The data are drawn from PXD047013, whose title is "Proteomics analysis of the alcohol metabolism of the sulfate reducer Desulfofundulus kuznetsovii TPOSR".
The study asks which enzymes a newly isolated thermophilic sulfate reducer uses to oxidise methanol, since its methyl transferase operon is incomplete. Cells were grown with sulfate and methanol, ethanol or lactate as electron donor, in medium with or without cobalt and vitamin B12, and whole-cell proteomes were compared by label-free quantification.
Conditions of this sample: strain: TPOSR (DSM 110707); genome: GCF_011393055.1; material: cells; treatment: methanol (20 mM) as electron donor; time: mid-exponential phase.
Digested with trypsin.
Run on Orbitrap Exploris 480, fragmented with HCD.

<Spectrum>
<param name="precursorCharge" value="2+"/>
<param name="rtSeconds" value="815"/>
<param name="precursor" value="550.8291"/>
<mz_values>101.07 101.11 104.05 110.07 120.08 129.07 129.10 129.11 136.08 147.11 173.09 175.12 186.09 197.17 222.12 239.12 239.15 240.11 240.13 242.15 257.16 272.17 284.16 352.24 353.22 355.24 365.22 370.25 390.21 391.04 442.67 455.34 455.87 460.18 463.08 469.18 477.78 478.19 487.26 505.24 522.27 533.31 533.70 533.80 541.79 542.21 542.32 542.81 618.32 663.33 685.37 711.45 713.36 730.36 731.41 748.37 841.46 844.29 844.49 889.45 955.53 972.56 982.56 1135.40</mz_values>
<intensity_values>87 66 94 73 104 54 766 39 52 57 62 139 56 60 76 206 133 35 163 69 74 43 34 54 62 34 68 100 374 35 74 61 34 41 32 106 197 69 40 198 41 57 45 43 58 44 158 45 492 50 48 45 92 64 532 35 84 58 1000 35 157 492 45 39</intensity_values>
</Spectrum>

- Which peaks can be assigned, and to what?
  y8: 844.49
y7: 731.41
y9: 972.56
y6: 618.32
y4: 390.21
y5: 505.24
y9-H2O++: 477.78
b2-NH3: 240.13
precursor-NH3++: 542.32
y9-NH3: 955.53
y1: 175.12
b2-H2O: 239.15
b3: 370.25
immonium Q: 101.07
b2: 257.16
int(QL): 242.15
a1: 101.11
b3-NH3: 353.22
b3-H2O: 352.24
int(GA): 129.07
b6: 711.45
immonium R: 129.11

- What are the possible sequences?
  KQLILDSGAR
Confidence: 0.99

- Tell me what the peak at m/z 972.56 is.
  The peak at m/z 972.56 is y9: the last 9 residues (QLILDSGAR), charge 1+.

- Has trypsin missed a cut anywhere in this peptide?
  1, namely after K1.